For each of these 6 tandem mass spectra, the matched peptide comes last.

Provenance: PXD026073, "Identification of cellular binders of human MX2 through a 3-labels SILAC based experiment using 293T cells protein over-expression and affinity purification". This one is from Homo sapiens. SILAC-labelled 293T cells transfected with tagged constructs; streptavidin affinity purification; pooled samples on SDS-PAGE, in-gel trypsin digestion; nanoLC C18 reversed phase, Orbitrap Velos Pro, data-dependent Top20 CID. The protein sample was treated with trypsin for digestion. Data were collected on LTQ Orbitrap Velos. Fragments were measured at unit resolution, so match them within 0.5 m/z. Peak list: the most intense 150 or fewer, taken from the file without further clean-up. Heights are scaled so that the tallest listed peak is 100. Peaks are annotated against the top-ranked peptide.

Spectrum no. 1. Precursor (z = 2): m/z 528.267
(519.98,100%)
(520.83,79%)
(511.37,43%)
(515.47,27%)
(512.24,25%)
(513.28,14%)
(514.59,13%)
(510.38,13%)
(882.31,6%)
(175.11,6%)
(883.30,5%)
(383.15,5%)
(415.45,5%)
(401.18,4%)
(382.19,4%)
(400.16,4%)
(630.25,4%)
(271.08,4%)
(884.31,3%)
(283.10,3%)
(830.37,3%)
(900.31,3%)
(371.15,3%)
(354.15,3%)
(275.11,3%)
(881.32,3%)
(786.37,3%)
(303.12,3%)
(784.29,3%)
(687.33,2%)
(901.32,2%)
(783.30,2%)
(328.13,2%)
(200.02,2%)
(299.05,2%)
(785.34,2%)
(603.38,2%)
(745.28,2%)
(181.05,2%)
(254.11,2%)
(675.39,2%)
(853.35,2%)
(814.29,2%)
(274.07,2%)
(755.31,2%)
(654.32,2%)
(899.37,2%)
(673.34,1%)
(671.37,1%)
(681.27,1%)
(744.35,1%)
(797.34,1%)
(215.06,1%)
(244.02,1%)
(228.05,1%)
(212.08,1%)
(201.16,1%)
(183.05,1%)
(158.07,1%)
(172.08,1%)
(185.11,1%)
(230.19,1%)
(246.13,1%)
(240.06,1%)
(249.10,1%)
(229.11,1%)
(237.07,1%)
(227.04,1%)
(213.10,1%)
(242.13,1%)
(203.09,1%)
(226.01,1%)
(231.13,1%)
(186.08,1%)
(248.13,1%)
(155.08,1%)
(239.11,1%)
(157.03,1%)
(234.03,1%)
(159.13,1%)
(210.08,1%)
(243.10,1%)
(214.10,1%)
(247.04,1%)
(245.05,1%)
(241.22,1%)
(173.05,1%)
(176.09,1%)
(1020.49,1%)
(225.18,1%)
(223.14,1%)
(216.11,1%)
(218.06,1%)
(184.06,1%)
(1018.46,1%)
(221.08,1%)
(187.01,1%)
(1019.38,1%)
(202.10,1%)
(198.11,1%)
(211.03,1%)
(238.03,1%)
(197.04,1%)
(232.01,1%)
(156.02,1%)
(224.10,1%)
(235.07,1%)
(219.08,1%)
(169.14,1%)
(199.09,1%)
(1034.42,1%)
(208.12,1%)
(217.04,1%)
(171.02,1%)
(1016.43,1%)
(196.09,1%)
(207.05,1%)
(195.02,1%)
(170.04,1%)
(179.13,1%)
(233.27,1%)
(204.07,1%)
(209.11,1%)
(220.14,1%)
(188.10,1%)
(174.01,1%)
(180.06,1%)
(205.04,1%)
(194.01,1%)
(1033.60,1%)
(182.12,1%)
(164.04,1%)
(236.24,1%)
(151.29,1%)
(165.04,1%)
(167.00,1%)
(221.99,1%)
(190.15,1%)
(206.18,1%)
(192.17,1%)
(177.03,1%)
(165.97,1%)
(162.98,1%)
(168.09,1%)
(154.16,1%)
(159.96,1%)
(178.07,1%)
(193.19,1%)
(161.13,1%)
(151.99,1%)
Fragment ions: b3 (271.08), b4-H2O (382.19), b4 (400.16), b7-H2O (784.29), y7-H2O (881.32), y7-NH3 (882.31)
Shortlist:
1. VGNELC[Carbamidomethyl]EVK[Label:13C(6)15N(2)]: 99%
Calculated monoisotopic mass: 1054.5208 Da
Backbone bonds with an ion: 2 of 8
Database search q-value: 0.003
Protein: Exostosin-like 3 (EXTL3, O43909)
Precursor neutral mass: 1054.519 Da

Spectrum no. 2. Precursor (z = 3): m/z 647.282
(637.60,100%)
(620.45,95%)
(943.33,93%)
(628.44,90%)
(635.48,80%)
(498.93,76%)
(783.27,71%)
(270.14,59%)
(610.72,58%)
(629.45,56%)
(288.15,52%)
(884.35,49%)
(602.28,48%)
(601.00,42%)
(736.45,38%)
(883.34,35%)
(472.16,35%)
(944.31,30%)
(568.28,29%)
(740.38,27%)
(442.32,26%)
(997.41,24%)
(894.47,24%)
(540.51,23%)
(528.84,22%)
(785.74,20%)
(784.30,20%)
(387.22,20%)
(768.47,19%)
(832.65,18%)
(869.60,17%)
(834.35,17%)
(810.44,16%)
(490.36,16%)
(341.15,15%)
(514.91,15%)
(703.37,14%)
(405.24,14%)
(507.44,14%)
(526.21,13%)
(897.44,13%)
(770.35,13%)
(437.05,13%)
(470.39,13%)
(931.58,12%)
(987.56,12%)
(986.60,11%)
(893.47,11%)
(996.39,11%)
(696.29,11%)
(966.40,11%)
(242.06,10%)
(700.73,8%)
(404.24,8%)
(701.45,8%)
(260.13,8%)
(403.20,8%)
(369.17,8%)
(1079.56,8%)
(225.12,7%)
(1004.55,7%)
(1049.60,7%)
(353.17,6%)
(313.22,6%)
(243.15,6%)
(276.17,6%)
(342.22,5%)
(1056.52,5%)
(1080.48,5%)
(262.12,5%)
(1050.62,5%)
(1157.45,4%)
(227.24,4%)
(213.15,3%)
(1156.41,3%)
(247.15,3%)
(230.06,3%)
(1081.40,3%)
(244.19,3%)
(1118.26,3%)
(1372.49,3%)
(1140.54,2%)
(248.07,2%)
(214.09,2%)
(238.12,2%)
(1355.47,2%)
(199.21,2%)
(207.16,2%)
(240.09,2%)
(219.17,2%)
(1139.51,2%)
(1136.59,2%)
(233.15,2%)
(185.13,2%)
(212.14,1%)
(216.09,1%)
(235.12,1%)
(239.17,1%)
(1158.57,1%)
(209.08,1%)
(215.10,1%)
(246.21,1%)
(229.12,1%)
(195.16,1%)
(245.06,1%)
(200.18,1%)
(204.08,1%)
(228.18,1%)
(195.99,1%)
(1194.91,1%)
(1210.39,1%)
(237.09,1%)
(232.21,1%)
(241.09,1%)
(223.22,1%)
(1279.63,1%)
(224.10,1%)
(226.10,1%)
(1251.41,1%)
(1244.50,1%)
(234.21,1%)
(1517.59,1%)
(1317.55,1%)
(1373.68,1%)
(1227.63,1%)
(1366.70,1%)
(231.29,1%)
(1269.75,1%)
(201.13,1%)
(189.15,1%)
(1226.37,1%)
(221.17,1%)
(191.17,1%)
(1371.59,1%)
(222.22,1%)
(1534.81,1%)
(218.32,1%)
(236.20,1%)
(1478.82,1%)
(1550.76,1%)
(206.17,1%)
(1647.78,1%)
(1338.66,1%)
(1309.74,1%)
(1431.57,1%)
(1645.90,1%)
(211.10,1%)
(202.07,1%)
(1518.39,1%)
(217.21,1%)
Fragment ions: y2 (276.17), y3-H2O (387.22), y3 (405.24), y7(2+) (472.16), b10-H2O(2+) (490.36), b10(2+) (498.93), b6 (526.21), y8(2+) (528.84), y4 (568.28), y5 (696.29), b14(2+) (768.47), b8 (770.35), y6 (783.27), y6 isotope (784.30), b15(2+) (832.65), b9 (884.35), b16(2+) (897.44), y7 (943.33), y7 isotope (944.31), b10 (997.41), y8 (1056.52), b11 (1157.45), b11 isotope (1158.57), b13-NH3 (1355.47), b13 (1372.49), b13 isotope (1373.68)
Shortlist:
1. NPGSVAEN[Deamidated]NLC[Carbamidomethyl]SQYEEK: 85%
2. NPGSVAENN[Deamidated]LC[Carbamidomethyl]SQYEEK: 10%
Calculated monoisotopic mass: 1938.8265 Da
Backbone bonds with an ion: 10 of 16
Protein: Interferon-induced GTP-binding protein Mx1 (MX1, P20591)
Precursor neutral mass: 1938.824 Da

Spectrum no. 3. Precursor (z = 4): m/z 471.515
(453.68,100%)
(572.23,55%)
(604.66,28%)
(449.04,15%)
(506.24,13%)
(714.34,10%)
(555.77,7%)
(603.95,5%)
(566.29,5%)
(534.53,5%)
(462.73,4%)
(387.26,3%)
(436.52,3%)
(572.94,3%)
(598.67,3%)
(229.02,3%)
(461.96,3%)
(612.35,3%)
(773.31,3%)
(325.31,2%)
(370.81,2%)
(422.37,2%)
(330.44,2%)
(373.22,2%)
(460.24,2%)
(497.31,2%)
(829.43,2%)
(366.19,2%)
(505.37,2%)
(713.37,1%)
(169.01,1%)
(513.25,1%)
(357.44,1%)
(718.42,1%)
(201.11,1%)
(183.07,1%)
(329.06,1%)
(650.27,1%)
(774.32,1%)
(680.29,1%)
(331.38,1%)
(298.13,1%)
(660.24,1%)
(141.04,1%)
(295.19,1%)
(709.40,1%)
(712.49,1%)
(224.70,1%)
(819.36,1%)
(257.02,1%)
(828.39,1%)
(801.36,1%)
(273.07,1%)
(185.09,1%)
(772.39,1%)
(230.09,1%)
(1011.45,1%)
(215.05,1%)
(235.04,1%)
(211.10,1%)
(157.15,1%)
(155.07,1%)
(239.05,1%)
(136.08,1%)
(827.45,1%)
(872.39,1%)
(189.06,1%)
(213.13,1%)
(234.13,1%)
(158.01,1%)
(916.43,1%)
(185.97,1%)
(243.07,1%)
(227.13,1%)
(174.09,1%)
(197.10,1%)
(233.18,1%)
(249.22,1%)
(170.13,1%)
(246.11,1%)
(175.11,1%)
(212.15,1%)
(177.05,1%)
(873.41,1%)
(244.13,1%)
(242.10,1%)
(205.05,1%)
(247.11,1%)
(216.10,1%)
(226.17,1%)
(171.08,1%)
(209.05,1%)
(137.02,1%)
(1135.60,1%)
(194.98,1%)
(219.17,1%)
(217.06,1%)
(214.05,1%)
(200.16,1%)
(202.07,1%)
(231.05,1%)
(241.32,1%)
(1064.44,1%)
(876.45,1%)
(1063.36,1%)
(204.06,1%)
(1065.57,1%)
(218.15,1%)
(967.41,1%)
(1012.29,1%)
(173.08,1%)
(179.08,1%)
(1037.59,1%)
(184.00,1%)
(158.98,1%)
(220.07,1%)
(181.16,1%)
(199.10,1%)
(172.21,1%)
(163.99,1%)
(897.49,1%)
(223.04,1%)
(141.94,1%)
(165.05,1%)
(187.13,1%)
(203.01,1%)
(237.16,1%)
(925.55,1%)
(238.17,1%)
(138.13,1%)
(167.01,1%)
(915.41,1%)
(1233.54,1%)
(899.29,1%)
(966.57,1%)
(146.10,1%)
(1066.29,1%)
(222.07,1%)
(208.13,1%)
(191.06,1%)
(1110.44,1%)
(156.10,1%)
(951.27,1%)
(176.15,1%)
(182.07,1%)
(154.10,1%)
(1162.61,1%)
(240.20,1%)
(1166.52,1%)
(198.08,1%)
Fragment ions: y6(2+) (330.44), y7(2+) (387.26), y10-H2O(2+) (506.24), b12(2+) (555.77), y17(3+) (566.29), y11(2+) (572.23), y7 (773.31), y7 isotope (774.32)
Shortlist:
1. VSPSGALEIGQALPIHAGR[Label:13C(6)15N(4)]: 99%
Calculated monoisotopic mass: 1882.0300 Da
Backbone bonds with an ion: 4 of 18
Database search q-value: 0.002
Protein: Hemicentin-2 (HMCN2, Q8NDA2)
Precursor neutral mass: 1882.031 Da

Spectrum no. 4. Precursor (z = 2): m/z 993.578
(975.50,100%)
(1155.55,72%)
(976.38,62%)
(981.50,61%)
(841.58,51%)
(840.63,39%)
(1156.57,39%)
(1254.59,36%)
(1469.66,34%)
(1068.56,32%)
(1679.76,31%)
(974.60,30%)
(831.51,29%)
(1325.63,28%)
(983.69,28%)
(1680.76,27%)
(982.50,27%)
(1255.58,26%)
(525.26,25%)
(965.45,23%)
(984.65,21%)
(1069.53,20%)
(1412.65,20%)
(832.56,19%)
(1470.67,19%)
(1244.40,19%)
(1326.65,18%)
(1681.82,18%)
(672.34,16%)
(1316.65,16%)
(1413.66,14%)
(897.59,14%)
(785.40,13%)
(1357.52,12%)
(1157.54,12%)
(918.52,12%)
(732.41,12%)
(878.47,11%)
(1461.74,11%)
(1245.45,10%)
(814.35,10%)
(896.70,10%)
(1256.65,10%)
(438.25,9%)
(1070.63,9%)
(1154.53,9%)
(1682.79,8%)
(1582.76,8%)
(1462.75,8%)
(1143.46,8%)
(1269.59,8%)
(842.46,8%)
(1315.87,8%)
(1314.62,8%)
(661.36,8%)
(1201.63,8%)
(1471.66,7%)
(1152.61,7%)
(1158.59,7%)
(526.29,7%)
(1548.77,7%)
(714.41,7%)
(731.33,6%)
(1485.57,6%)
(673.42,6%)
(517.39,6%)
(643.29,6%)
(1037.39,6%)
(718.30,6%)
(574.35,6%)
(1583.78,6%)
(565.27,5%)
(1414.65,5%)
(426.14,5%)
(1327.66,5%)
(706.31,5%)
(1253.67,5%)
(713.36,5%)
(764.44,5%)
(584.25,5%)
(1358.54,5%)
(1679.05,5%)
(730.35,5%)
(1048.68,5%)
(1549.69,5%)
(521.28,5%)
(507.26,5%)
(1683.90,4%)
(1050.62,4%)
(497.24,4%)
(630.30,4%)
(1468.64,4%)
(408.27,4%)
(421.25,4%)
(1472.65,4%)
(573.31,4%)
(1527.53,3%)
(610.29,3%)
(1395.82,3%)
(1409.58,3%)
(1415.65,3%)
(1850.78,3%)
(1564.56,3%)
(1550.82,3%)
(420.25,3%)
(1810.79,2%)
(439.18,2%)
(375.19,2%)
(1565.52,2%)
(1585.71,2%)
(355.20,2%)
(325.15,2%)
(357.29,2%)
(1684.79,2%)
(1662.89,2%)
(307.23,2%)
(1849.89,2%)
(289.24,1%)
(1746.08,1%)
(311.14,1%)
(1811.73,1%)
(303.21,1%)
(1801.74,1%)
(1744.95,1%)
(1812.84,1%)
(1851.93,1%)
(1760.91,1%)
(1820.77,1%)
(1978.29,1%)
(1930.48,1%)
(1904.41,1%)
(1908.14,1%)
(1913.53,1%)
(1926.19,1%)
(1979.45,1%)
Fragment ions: y4-H2O (420.25), y4-NH3 (421.25), y4 (438.25), y4 isotope (439.18), y5-H2O (507.26), b5 (517.39), y5 (525.26), y5 isotope (526.29), b6 (574.35), b7-H2O (643.29), b7 (661.36), y6 (672.34), y6 isotope (673.42), b8-H2O (714.41), b8 (732.41), y7 (785.40), b9-NH3 (814.35), b9 (831.51), b9 isotope (832.56), y17(2+) (840.63), b10 (918.52), y9 (981.50), y9 isotope (982.50), y10-H2O (1050.62), y10 (1068.56), y10 isotope (1069.53), y11 (1155.55), y11 isotope (1156.57), b13 (1201.63), y12 (1254.59), y12 isotope (1255.58), b14 (1314.62), y13 (1325.63), y13 isotope (1326.65), y14 (1412.65), y14 isotope (1413.66), b15 (1461.74), b15 isotope (1462.75), y15 (1469.66), y15 isotope (1470.67), b16 (1548.77), b16 isotope (1549.69), y16 (1582.76), y16 isotope (1583.78), y17 (1679.76), y17 isotope (1680.76), b18 (1744.95), b18 isotope (1746.08)
Shortlist:
1. K[Label:13C(6)15N(2)]GLPLGSAVSSPVLFSPVGR[Label:13C(6)15N(4)]: 99%
Calculated monoisotopic mass: 1985.1429 Da
Backbone bonds with an ion: 14 of 19
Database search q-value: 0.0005
Protein: Nuclear pore complex protein Nup133 (NUP133, Q8WUM0)
Precursor neutral mass: 1985.141 Da

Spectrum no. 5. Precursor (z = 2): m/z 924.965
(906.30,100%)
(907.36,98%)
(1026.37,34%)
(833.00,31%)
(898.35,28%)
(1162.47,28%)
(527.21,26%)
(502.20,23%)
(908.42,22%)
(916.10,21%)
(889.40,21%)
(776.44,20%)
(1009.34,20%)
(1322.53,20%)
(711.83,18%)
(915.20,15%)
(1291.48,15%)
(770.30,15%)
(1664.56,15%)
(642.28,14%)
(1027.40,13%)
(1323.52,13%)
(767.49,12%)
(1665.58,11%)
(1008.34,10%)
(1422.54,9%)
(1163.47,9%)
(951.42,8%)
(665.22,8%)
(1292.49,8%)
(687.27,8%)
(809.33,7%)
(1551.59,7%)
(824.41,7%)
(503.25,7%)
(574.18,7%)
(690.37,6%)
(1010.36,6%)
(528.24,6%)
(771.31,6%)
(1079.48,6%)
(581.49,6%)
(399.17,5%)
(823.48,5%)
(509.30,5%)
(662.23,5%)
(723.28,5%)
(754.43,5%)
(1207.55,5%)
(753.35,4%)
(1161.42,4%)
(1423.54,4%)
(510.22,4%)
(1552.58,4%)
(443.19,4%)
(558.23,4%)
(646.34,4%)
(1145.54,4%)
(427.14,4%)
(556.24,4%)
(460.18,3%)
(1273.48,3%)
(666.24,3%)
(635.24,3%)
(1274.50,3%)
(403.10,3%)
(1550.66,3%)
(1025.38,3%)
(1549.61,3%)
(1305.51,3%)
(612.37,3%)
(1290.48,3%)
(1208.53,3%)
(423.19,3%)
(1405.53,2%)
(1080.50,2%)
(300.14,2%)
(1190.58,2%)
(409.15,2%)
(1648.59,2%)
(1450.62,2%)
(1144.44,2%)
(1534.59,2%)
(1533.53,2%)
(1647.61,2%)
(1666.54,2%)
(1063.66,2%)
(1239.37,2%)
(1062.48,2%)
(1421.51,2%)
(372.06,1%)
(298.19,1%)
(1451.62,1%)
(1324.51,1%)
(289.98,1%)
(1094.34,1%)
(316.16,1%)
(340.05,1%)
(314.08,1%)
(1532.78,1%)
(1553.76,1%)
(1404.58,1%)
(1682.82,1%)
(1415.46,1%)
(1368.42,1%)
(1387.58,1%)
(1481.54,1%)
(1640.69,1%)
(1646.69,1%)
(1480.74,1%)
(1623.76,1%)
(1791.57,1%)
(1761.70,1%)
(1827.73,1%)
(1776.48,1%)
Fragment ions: y2 (300.14), b4-H2O (409.15), b4 (427.14), y4 (527.21), y4 isotope (528.24), b5 (558.23), y5 (642.28), y10(2+) (646.34), b6 (687.27), y11(2+) (711.83), y12-H2O(2+) (767.49), y6 (770.30), y6 isotope (771.31), y12(2+) (776.44), b7 (823.48), y13(2+) or b14(2+) (833.00), y14(2+) (889.40), y7 (898.35), parent-H2O(2+) (916.10), b8 (951.42), y8-H2O (1008.34), y8-NH3 (1009.34), y8-NH3 isotope (1010.36), y8 (1026.37), y8 isotope (1027.40), b9 (1079.48), b9 isotope (1080.50), y9-NH3 (1145.54), y9 (1162.47), y9 isotope (1163.47), b10-NH3 (1190.58), b10 (1207.55), b10 isotope (1208.53), y10-H2O (1273.48), y10 (1291.48), y10 isotope (1292.49), b11-NH3 (1305.51), b11 (1322.53), b11 isotope (1323.52), y11-NH3 (1405.53), y11 (1422.54), y11 isotope (1423.54), b12 (1450.62), b12 isotope (1451.62), b13 (1549.61), b13 isotope (1550.66), y12 (1551.59), y12 isotope (1552.58), y13 or b14 (1664.56)
Shortlist:
1. ALIEMEK[Label:13C(6)15N(2)]QQQDQVDR[Label:13C(6)15N(4)]: 99%
Calculated monoisotopic mass: 1847.9166 Da
Backbone bonds with an ion: 12 of 14
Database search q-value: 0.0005
Protein: Non-POU domain-containing octamer-binding protein (NONO, Q15233)
Precursor neutral mass: 1847.915 Da

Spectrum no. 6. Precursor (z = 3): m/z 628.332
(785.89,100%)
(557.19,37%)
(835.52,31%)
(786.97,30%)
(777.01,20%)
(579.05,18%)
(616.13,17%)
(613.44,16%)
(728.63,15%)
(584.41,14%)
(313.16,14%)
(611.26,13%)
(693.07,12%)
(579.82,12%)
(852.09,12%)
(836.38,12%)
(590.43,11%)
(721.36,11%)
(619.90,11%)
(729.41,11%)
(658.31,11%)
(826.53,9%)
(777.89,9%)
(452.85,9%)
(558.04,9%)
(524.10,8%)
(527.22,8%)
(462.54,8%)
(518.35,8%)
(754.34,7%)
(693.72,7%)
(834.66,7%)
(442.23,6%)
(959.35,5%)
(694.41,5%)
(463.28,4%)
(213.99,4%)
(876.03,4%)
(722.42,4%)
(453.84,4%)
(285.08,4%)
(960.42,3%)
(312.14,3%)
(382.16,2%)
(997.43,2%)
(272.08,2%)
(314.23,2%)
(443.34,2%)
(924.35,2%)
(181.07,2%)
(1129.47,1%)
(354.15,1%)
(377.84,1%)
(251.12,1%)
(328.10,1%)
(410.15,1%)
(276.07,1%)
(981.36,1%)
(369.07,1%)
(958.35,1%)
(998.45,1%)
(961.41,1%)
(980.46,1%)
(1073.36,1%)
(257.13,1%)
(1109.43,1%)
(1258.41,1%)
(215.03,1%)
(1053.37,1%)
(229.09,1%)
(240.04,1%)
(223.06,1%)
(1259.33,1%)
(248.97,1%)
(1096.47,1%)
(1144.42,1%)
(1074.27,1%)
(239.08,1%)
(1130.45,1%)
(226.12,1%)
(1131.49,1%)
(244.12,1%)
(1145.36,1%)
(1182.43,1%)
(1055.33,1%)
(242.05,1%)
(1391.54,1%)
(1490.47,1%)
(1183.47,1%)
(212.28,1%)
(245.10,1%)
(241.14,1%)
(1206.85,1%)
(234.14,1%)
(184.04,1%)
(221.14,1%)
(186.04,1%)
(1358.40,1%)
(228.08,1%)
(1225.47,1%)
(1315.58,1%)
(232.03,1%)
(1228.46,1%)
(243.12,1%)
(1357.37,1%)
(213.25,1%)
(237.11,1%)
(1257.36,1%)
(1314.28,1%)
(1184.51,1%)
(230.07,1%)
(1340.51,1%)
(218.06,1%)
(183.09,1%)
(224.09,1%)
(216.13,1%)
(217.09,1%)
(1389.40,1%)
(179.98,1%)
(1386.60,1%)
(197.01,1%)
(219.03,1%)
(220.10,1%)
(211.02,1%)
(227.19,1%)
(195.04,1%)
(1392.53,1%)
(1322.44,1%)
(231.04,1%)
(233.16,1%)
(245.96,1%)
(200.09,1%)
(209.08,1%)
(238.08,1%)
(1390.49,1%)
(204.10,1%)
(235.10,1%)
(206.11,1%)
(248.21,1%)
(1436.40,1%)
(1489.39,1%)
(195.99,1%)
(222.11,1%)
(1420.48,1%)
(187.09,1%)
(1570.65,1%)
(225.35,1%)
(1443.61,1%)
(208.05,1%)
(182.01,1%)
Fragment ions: b3 (213.99), y2 or b4 (313.16), y3 (442.23), y3 isotope (443.34), y11(3+) or y7(2+) (462.54), y8(2+) (527.22), y4 (557.19), y4 isotope (558.04), y15-H2O(3+) (584.41), y15(3+) (590.43), b12(2+) (613.44), y5 (658.31), y11(2+) (693.07), b14(2+) (721.36), y12(2+) (728.63), b15-H2O(2+) or y13-H2O(2+) (777.01), y13(2+) or b15(2+) (785.89), y14-H2O(2+) (826.53), y14(2+) (835.52), b16(2+) (852.09), y15-H2O(2+) (876.03), b10 (959.35), b10 isotope (960.42)
Shortlist:
1. GGVVNAAK[Label:2H(4)]EEHETDEK[Label:2H(4)]R[Label:13C(6)]: 99%
Calculated monoisotopic mass: 1881.9728 Da
Backbone bonds with an ion: 10 of 16
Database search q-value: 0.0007
Protein: U2 snRNP-associated SURP motif-containing protein (U2SURP, O15042)
Precursor neutral mass: 1881.974 Da